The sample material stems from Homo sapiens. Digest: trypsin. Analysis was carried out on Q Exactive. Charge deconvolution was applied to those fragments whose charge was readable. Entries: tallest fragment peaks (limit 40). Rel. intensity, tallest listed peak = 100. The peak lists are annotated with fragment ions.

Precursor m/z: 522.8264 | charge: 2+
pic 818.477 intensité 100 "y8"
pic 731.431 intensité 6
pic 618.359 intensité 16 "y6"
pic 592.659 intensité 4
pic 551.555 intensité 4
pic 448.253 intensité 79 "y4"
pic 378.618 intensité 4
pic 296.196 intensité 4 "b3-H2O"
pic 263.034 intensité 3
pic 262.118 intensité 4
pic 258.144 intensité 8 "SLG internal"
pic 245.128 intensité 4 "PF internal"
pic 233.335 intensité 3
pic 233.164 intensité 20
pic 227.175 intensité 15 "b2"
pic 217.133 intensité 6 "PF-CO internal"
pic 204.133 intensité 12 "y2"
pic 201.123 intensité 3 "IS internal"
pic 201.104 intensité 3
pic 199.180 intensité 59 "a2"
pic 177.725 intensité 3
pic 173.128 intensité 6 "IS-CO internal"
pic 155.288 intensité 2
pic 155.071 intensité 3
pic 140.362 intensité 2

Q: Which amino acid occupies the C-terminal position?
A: Residue: lysine (K).

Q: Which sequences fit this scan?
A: IISLGLPFGK
Confidence: high